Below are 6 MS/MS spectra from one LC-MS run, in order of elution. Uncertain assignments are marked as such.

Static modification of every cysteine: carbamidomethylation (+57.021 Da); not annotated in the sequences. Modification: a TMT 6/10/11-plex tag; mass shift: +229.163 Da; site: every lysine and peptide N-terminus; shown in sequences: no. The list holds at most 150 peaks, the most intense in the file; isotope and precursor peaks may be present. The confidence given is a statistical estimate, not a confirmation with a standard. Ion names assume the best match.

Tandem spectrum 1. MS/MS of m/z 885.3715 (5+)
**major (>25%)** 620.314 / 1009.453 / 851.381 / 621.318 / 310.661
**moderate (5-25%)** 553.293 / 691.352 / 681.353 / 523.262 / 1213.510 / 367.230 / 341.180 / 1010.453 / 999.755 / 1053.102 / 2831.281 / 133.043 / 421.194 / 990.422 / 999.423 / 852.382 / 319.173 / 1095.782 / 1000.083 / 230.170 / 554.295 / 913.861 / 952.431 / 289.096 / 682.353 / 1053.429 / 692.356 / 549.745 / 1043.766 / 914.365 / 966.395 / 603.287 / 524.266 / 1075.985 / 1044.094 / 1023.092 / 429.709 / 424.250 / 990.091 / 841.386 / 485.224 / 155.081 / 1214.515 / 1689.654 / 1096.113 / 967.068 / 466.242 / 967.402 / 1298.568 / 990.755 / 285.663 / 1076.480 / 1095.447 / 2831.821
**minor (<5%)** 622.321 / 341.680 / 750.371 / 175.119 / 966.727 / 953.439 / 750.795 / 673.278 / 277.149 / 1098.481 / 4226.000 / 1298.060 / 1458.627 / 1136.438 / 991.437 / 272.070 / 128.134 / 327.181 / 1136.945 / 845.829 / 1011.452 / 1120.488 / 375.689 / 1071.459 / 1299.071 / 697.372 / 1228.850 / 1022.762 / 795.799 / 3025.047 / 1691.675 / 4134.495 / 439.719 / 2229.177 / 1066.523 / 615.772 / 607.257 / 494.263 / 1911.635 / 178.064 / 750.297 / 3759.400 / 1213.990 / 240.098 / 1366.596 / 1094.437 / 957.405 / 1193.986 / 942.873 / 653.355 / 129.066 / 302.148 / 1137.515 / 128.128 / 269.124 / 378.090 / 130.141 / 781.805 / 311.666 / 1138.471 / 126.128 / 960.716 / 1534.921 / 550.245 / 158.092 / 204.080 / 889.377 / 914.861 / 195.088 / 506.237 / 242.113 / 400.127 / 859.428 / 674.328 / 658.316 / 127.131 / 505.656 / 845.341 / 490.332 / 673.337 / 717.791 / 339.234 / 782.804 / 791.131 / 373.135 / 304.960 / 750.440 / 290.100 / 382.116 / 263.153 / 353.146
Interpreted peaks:
175.119 y1
319.173 y3
466.242 y4
523.262 y5
620.314 y6
310.661 y6++
691.352 y7
851.381 y8
952.431 y9
1009.453 y10
1137.515 y11
1075.985 y21++
1298.568 y25++
367.230 b1
424.250 b2
553.293 b3
277.149 b3++
681.353 b4
341.180 b4++
841.386 b5
421.194 b5++
485.224 b6++
1098.481 b7
549.745 b7++
1213.510 b8
607.257 b8++
795.799 b11++
1689.654 b12
845.341 b12++
913.861 b13++
1136.438 b17++
1053.102 b26+++
1138.471 b28+++
158.092 y1-NH3
302.148 y3-NH3
506.237 y5-NH3
603.287 y6-NH3
673.337 y7-H2O
674.328 y7-NH3
1120.488 y11-NH3
339.234 a1
653.355 a4
155.081 int. PG
195.088 int. HG
242.113 int. PGS
289.096 int. QC
373.135 int. QED
378.090 int. CGC
133.043 Imm-C(cam)
230.170 cleaved tag
126.128 reporter
127.131 reporter
128.128 reporter
128.134 reporter
130.141 reporter
290.100 int. QC M+1
341.680 b4++ M+1
524.266 y5 M+1
550.245 b7++ M+1
554.295 b3 M+1
621.318 y6 M+1
622.321 y6 M+2
682.353 b4 M+1
692.356 y7 M+1
852.382 y8 M+1
914.365 b13++ M+1
914.861 b13++ M+2
953.439 y9 M+1
1010.453 y10 M+1
1011.452 y10 M+2
1053.429 b26+++ M+1
1076.480 y21++ M+1
1136.945 b17++ M+1
1214.515 b8 M+1
1299.071 y25++ M+1
Likeliest peptide: HGEQCQEDCGCVHGLCDN[+0.9840]RPGSGGVCQQGTCAPGFSGR with an M+1 precursor [possible, 45%]; else HGEQCQEDCGCVHGLCDNRPGSGGVCQQGTCAPGFSGR with an M+2 precursor [unlikely, 25%]; else HGEQCQEDCGCVHGLCDNRPGSGGVCQ[+0.9840]QGTCAPGFSGR with an M+1 precursor [unlikely, 15%]
A deamidated peptide is hard to tell from a heavier isotope of the unmodified one.
Precursor neutral mass: 4421.821 Da (M+1 peak)

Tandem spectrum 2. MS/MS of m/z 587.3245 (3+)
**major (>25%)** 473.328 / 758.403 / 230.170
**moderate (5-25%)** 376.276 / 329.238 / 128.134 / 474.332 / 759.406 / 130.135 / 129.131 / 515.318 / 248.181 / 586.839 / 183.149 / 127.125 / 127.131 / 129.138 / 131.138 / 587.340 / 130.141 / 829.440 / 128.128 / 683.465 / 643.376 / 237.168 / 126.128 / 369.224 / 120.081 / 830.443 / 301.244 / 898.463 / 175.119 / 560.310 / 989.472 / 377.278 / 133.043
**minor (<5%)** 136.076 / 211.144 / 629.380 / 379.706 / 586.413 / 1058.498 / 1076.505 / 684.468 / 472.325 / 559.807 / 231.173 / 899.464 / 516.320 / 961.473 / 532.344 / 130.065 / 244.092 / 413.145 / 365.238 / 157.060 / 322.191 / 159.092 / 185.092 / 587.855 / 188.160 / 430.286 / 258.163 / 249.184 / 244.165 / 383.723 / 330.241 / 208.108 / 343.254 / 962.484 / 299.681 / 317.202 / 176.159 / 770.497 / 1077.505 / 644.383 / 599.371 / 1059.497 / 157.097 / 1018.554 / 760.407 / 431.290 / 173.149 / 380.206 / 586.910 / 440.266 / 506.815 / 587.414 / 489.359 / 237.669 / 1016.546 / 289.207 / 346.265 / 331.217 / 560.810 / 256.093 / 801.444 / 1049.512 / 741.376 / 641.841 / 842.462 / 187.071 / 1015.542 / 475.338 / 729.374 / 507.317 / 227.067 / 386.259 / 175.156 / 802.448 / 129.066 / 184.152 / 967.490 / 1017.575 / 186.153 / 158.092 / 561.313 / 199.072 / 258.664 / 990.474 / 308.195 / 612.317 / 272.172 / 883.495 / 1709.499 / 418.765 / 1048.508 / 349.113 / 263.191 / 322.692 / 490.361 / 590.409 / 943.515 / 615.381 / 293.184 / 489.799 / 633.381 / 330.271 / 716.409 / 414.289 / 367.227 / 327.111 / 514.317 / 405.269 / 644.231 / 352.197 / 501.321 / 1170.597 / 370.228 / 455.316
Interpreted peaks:
376.276 y1
473.328 y2
237.168 y2++
683.465 y4
770.497 y5
329.238 b1
515.318 b2
643.376 b3
758.403 b4
829.440 b5
989.472 b6
1076.505 b7
455.316 y2-H2O
741.376 b4-NH3
1058.498 b7-H2O
301.244 a1
615.381 a3
801.444 a5
961.473 a6
1048.508 a7
157.097 int. SP-CO
183.149 int. PL-CO
185.092 int. SP
187.071 int. DA
211.144 int. PL
244.092 int. QD
308.195 int. PLP
133.043 Imm-C(cam)
159.092 Imm-W
230.170 cleaved tag
126.128 reporter
127.125 reporter
127.131 reporter
128.128 reporter
128.134 reporter
129.131 reporter
129.138 reporter
130.135 reporter
130.141 reporter
131.138 reporter
184.152 int. PL-CO M+1
231.173 cleaved tag M+1
237.669 y2++ M+1
330.241 b1 M+1
377.278 y1 M+1
474.332 y2 M+1
475.338 y2 M+2
516.320 b2 M+1
644.383 b3 M+1
684.468 y4 M+1
759.406 b4 M+1
760.407 b4 M+2
802.448 a5 M+1
830.443 b5 M+1
962.484 a6 M+1
990.474 b6 M+1
1049.512 a7 M+1
1059.497 b7-H2O M+1
1077.505 b7 M+1
Likeliest peptide: VWQDACSPLPK with an M+1 precursor [confident, 99%]
Calculated mass: 1757.9540 Da
Cleavages seen: 9 of 10
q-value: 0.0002
Precursor neutral mass: 1758.952 Da (M+1 peak)

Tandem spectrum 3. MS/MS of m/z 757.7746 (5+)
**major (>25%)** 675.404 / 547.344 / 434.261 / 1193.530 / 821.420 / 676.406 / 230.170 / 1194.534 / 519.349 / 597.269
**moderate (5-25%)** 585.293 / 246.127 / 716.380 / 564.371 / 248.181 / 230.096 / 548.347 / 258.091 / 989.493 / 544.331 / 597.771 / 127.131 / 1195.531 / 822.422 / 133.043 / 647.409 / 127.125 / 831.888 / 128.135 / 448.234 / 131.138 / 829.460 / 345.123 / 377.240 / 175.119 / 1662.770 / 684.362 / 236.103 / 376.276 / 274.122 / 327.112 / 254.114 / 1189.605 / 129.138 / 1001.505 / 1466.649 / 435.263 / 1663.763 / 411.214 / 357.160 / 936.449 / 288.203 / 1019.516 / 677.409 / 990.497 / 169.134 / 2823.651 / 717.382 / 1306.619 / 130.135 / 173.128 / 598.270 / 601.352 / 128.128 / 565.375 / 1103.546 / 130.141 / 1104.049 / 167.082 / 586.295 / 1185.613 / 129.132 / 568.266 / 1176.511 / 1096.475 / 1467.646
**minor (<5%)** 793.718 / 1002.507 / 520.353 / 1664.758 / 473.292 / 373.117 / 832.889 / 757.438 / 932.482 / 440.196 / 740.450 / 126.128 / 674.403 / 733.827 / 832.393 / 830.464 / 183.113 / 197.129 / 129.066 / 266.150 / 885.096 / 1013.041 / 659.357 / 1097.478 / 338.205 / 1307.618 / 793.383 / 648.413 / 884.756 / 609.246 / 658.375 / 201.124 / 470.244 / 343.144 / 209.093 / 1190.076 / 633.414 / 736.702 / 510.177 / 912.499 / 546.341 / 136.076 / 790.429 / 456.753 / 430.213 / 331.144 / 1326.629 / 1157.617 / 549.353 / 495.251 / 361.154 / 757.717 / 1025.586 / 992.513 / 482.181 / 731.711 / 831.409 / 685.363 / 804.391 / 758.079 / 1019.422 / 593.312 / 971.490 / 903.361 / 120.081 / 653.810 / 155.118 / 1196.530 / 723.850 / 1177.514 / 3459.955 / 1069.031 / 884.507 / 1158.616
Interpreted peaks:
175.119 y1
288.203 y2
448.234 y3
585.293 y4
684.362 y5
821.420 y6
411.214 y6++
936.449 y7
1096.475 y8
1193.530 y9
597.269 y9++
1306.619 y10
653.810 y10++
1466.649 y11
733.827 y11++
1662.770 y13
831.888 y13++
1103.546 y16++
793.383 y18+++
377.240 b1
434.261 b2
547.344 b3
675.404 b4
932.482 b6
1019.516 b7
568.266 y4-NH3
804.391 y6-NH3
1176.511 y9-NH3
658.375 b4-NH3
1001.505 b7-H2O
519.349 a3
647.409 a4
169.134 int. PV-CO
173.128 int. SI-CO
183.113 int. SI-H2O
197.129 int. PV
201.124 int. SI
230.096 int. PC-CO
246.127 int. IC-CO
258.091 int. PC
274.122 int. IC
327.112 int. PCS-H2O
331.144 int. CLG
343.144 int. CSI-H2O
345.123 int. PCS
357.160 int. PVC
361.154 int. CSI
373.117 int. PCD
470.244 int. PVCL
473.292 int. KD
510.177 int. PCDH
544.331 int. DAK
601.352 int. GDAK
609.246 int. PCDHV
659.357 int. DAKD
120.081 Imm-F
133.043 Imm-C(cam)
230.170 cleaved tag
126.128 reporter
127.125 reporter
127.131 reporter
128.128 reporter
128.135 reporter
129.132 reporter
129.138 reporter
130.135 reporter
130.141 reporter
131.138 reporter
435.263 b2 M+1
520.353 a3 M+1
548.347 b3 M+1
549.353 b3 M+2
586.295 y4 M+1
597.771 y9++ M+1
598.270 y9++ M+2
648.413 a4 M+1
676.406 b4 M+1
677.409 b4 M+2
685.363 y5 M+1
793.718 y18+++ M+1
822.422 y6 M+1
832.393 y13++ M+1
832.889 y13++ M+2
1002.507 b7-H2O M+1
1097.478 y8 M+1
1104.049 y16++ M+1
1177.514 y9-NH3 M+1
1194.534 y9 M+1
1195.531 y9 M+2
1196.530 y9 M+3
1307.618 y10 M+1
1467.646 y11 M+1
1663.763 y13 M+1
1664.758 y13 M+2
Likeliest peptide: FGIQPCSICLGDAKDPVCLPCDHVHCLR with an M+2 precursor [confident, 99%]
Calculated mass: 3781.8389 Da
Cleavages seen: 20 of 27
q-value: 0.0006
Precursor neutral mass: 3783.837 Da (M+2 peak)

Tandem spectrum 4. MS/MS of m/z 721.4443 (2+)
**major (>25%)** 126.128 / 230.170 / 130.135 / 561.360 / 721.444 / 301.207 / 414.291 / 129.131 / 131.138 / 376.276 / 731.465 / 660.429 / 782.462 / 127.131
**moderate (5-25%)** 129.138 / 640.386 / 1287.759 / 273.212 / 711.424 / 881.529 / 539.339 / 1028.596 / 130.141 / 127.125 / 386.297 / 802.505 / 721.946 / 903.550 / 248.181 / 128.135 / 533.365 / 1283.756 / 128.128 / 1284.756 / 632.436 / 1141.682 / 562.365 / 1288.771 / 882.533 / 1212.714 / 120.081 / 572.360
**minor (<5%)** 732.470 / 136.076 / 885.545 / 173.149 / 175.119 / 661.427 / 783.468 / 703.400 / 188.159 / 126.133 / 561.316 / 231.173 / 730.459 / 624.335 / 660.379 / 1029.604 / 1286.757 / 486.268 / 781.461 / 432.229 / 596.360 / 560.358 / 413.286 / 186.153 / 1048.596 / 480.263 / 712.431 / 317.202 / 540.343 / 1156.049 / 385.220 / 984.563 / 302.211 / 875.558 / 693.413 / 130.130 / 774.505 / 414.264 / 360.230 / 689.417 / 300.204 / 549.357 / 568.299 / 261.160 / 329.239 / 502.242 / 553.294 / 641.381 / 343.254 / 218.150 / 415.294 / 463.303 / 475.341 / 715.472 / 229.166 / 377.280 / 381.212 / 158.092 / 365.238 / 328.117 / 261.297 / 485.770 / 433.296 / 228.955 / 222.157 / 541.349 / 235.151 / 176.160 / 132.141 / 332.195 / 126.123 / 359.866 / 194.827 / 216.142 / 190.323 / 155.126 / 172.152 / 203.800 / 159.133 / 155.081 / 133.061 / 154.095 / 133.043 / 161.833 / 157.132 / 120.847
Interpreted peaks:
376.276 y1
539.339 y2
640.386 y3
711.424 y4
782.462 y5
881.529 y6
1028.596 y7
1141.682 y8
301.207 b1
414.291 b2
561.360 b3
660.429 b4
731.465 b5
802.505 b6
903.550 b7
693.413 y4-H2O
885.545 b7-H2O
1048.596 b8-H2O
273.212 a1
386.297 a2
533.365 a3
632.436 a4
774.505 a6
875.558 a7
721.444 parent++
261.160 int. LF
360.230 int. LFV
120.081 Imm-F
136.076 Imm-Y
230.170 cleaved tag
126.123 reporter
126.128 reporter
126.133 reporter
127.125 reporter
127.131 reporter
128.128 reporter
128.135 reporter
129.131 reporter
129.138 reporter
130.130 reporter
130.135 reporter
130.141 reporter
131.138 reporter
132.141 reporter M+1
231.173 cleaved tag M+1
302.211 b1 M+1
377.280 y1 M+1
415.294 b2 M+1
540.343 y2 M+1
541.349 y2 M+2
562.365 b3 M+1
661.427 b4 M+1
712.431 y4 M+1
721.946 parent++ M+1
732.470 b5 M+1
783.468 y5 M+1
882.533 y6 M+1
1029.604 y7 M+1
Likeliest peptide: ALFVAATYK [confident, 99%]
Calculated mass: 1440.8746 Da
Cleavages seen: 8 of 8
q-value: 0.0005
Precursor neutral mass: 1440.874 Da

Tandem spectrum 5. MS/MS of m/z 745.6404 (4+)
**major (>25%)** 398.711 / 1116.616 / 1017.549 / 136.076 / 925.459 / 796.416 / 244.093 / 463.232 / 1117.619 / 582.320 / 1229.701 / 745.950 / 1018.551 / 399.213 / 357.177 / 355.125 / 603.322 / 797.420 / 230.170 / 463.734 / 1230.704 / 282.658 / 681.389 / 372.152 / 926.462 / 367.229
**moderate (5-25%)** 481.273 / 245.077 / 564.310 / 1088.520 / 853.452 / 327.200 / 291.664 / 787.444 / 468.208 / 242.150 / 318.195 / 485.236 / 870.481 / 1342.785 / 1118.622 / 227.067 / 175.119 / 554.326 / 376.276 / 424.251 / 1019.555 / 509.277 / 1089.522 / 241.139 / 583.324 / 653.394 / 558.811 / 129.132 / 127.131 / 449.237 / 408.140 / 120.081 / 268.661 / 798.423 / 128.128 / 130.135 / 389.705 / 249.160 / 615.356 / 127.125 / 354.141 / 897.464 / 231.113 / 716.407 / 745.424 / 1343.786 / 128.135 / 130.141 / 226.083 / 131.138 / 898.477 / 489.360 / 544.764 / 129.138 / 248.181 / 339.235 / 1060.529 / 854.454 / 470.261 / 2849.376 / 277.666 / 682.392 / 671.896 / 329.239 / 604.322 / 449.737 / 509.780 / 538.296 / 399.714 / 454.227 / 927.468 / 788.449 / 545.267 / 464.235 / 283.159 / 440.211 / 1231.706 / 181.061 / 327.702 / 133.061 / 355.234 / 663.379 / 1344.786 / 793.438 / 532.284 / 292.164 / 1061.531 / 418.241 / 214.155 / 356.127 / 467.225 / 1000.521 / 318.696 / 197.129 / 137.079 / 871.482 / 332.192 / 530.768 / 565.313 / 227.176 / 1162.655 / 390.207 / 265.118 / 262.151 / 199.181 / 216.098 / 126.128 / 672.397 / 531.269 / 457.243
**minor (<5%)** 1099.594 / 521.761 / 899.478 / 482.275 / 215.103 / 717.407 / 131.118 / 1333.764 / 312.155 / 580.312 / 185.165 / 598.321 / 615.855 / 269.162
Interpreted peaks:
175.119 y1
262.151 y2
418.241 y4
532.284 y5
603.322 y6
716.407 y7
787.444 y8
367.229 b1
424.251 b2
481.273 b3
241.139 b3++
582.320 b4
291.664 b4++
681.389 b5
796.416 b6
398.711 b6++
925.459 b7
463.232 b7++
1088.520 b8
544.764 b8++
870.481 y9-CH4SO
1017.549 y10-CH4SO
1116.616 y11-CH4SO
1229.701 y12-CH4SO
1342.785 y13-CH4SO
564.310 b4-H2O
282.658 b4-H2O++
663.379 b5-H2O
332.192 b5-H2O++
389.705 b6-H2O++
454.227 b7-H2O++
339.235 a1
554.326 a4
653.394 a5
897.464 a7
1060.529 a8
199.181 int. LI-CO
214.155 int. LQ-CO
215.103 int. VD
216.098 int. GGT
227.067 int. DE-H2O
227.176 int. LI
242.150 int. LQ
244.093 int. QD
245.077 int. DE
355.234 int. QLI
357.177 int. LQD
372.152 int. QDQ
408.140 int. DEY
470.261 int. DQLI
485.236 int. LQDQ
120.081 Imm-F
136.076 Imm-Y
230.170 cleaved tag
126.128 reporter
127.125 reporter
127.131 reporter
128.128 reporter
128.135 reporter
129.132 reporter
129.138 reporter
130.135 reporter
130.141 reporter
131.138 reporter
137.079 Imm-Y M+1
283.159 b4-H2O++ M+1
292.164 b4++ M+1
390.207 b6-H2O++ M+1
399.213 b6++ M+1
399.714 b6++ M+2
463.734 b7++ M+1
464.235 b7++ M+2
482.275 b3 M+1
545.267 b8++ M+1
565.313 b4-H2O M+1
583.324 b4 M+1
604.322 y6 M+1
682.392 b5 M+1
717.407 y7 M+1
788.449 y8 M+1
797.420 b6 M+1
798.423 b6 M+2
871.482 y9-CH4SO M+1
926.462 b7 M+1
927.468 b7 M+2
1018.551 y10-CH4SO M+1
1019.555 y10-CH4SO M+2
1061.531 a8 M+1
1089.522 b8 M+1
1117.619 y11-CH4SO M+1
1118.622 y11-CH4SO M+2
1230.704 y12-CH4SO M+1
1231.706 y12-CH4SO M+2
1343.786 y13-CH4SO M+1
1344.786 y13-CH4SO M+2
Likeliest peptide: HGGTVDEYLQDQLIVFM[+15.9949]ALANGVSR with an M+1 precursor [confident, 98%]
Calculated mass: 2977.5170 Da
Cleavages seen: 15 of 24
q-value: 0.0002
Precursor neutral mass: 2978.532 Da (M+1 peak)

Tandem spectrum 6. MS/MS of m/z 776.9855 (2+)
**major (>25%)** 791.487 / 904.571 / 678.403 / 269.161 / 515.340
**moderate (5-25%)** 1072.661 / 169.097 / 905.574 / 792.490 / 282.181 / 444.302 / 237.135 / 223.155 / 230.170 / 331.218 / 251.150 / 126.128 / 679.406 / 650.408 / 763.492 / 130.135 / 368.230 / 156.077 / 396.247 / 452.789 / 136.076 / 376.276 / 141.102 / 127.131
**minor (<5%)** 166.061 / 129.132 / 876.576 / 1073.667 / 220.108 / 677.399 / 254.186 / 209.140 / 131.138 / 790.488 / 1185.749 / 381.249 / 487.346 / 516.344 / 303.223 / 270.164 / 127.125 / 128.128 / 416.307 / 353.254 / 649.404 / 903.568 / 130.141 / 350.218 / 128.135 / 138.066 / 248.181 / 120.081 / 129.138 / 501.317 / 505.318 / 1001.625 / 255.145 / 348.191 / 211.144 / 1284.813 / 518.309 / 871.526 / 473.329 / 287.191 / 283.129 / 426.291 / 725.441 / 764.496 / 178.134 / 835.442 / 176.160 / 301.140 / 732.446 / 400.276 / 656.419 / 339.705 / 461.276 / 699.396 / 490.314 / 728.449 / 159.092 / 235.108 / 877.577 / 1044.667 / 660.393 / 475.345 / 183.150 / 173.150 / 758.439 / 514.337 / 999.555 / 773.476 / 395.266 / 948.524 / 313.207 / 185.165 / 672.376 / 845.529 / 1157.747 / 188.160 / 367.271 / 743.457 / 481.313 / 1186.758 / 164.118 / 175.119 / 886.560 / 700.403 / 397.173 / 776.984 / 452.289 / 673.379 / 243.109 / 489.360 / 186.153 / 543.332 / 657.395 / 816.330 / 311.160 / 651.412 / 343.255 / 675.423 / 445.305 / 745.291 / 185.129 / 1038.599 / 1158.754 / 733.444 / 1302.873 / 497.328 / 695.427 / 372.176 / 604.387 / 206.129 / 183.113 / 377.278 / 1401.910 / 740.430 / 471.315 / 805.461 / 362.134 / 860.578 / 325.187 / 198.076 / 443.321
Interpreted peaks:
269.161 y2
368.230 y3
481.313 y4
649.404 y6
331.218 b1
444.302 b2
515.340 b3
678.403 b4
791.487 b5
904.571 b6
1001.625 b7
1072.661 b8
1185.749 b9
1284.813 b10
251.150 y2-H2O
350.218 y3-H2O
426.291 b2-H2O
497.328 b3-H2O
660.393 b4-H2O
773.476 b5-H2O
886.560 b6-H2O
303.223 a1
416.307 a2
487.346 a3
650.408 a4
763.492 a5
876.576 a6
1044.667 a8
1157.747 a9
776.984 parent++
141.102 int. PA-CO
169.097 int. PA
183.150 int. LP-CO
185.129 int. LA
209.140 int. VH-CO
211.144 int. LP
235.108 int. AY
237.135 int. VH
282.181 int. LPA
348.191 int. LAY
381.249 int. PAIV
395.266 int. LLPA
461.276 int. LAYL
518.309 int. PAIVH
136.076 Imm-Y
230.170 cleaved tag
126.128 reporter
127.125 reporter
127.131 reporter
128.128 reporter
128.135 reporter
129.132 reporter
129.138 reporter
130.135 reporter
130.141 reporter
131.138 reporter
270.164 y2 M+1
445.305 b2 M+1
516.344 b3 M+1
651.412 a4 M+1
679.406 b4 M+1
764.496 a5 M+1
792.490 b5 M+1
877.577 a6 M+1
905.574 b6 M+1
1073.667 b8 M+1
1158.754 a9 M+1
1186.758 b9 M+1
Likeliest peptide: TLAYLLPAIVHI [confident, 99%]
Calculated mass: 1551.9591 Da
Cleavages seen: 10 of 11
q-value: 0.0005
Precursor neutral mass: 1551.956 Da

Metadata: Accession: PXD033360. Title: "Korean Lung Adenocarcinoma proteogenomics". Material from Homo sapiens was analysed. Digestion: trypsin. Spectra from Q Exactive, fragmentation method HCD.